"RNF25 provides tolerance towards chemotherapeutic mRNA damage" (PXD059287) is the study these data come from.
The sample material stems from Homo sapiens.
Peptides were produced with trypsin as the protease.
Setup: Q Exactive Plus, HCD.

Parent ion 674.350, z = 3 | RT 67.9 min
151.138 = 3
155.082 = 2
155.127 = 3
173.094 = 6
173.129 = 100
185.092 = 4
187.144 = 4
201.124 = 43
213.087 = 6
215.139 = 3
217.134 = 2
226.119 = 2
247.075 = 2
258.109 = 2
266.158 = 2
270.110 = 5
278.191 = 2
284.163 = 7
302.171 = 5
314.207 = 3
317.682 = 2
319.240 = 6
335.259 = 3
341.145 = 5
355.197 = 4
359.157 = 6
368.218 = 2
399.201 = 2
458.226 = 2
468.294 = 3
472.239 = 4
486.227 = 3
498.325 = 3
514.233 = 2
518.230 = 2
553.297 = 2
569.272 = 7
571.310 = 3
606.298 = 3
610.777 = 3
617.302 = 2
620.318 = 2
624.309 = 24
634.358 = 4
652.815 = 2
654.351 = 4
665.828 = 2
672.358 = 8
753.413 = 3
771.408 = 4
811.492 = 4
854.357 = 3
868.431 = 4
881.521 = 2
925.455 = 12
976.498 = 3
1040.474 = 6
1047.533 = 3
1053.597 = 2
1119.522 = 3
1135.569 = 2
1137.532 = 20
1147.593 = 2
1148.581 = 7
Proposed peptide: TVLTAADVLPDGPFPQDEK[+8.0142] (prob. 99%)
Elemental formula: C84[13C]6H141N19[15N]2O31
Calculated monoisotopic mass: 2020.0244 Da
Explained intensity: 74%
Cleavages seen: 10 of 18
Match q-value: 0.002
Precursor neutral mass: 2020.028 Da
Fragment ions: internal-GP at 155.082 | y1 at 155.127 | internal-TA at 173.094 | a2 at 173.129 | internal-PD-28 at 185.092 | internal-LT-28 at 187.144 | b2 at 201.124 | internal-PD at 213.087 | internal-LT at 215.139 | internal-PQ at 226.119 | internal-AAD at 258.109 | y2-18 at 266.158 | internal-PDG at 270.110 | b3 at 314.207 | internal-PQD at 341.145 | internal-TAAD at 359.157 | y3 at 399.201 | internal-PDGPF at 514.233 | y10^2+ at 569.272 | y5-18 at 606.298 | y11-17^2+ at 617.302 | y5 at 624.309 | b7-18 at 654.351 | b7 at 672.358 | b8-18 at 753.413 | y7 at 868.431 | y8 at 925.455 | y9 at 1040.474 | y10-18 at 1119.522 | y10 at 1137.532